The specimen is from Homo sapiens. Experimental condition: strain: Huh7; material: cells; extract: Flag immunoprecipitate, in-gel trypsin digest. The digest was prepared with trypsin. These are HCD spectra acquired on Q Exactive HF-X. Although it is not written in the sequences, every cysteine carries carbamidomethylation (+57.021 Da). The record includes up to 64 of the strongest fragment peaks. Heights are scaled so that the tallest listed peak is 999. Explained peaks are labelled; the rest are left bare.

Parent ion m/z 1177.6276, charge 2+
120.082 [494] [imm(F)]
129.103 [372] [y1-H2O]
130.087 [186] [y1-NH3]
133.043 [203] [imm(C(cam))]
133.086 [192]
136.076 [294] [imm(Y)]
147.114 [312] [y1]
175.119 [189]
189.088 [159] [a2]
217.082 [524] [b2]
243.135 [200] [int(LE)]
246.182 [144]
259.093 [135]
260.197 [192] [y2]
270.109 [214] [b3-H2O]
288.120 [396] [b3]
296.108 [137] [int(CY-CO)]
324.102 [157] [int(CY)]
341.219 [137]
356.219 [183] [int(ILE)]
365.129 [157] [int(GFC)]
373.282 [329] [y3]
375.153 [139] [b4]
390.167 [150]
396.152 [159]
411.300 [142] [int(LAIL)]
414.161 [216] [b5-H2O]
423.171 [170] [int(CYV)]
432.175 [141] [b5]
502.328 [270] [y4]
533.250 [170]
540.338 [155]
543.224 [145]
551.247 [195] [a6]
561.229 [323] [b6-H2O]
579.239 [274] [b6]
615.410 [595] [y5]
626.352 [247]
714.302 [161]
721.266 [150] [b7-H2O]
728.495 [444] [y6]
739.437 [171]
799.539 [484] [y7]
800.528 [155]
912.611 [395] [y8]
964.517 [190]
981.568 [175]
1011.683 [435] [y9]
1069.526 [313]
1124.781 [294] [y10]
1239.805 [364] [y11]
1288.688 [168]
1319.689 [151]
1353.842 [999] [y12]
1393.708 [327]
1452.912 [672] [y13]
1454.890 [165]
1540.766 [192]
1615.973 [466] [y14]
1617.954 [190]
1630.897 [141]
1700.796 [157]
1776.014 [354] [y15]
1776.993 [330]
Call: SEASGFCYVNDIVLAILELLK
P(correct): 99%
Formula: C107H172N24O33S
Matched intensity: 71%
Bond coverage: 19 of 20
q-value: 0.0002
Precursor neutral mass: 2353.241 Da
Stretches of unproven order: S1-E2